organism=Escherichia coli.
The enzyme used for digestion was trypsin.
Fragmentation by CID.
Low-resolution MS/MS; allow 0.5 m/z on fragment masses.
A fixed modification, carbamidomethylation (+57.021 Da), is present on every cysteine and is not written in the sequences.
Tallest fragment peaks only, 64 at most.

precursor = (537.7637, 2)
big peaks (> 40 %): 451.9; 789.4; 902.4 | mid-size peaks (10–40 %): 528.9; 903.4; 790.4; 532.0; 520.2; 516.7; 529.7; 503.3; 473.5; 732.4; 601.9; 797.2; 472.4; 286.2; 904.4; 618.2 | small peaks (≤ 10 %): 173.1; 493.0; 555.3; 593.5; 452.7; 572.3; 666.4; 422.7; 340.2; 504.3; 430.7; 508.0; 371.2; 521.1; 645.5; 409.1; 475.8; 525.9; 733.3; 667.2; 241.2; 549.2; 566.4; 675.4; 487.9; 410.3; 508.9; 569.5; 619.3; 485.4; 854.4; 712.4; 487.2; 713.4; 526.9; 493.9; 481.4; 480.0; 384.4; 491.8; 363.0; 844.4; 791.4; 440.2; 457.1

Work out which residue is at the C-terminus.
Leucine or isoleucine, written L/I.

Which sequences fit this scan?
TALGNDYHAL (prob. 99%)

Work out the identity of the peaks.
340.2: y3
503.3: y4
618.2: y5
732.4: y6
789.4: y7
902.4: y8
451.9: y8^2
487.2: y9^2
173.1: b2
286.2: b3
572.3: b6
472.4: b9^2
485.4: y4-18
440.2: b5-17
555.3: b6-17
854.4: b8-18
844.4: a8
528.9: precursor-18^2
504.3: y4 isotope
619.3: y5 isotope
733.3: y6 isotope
790.4: y7 isotope
903.4: y8 isotope

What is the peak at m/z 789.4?
m/z 789.4 is due to y7, that is, the last 7 residues (GNDYHAL), charge 1+.

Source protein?
Peptidase B (pepB, P58473), residues 311 to 320.

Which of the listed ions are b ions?
b2, b3, b6 and b9.

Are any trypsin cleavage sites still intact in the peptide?
Missed cleavages: none.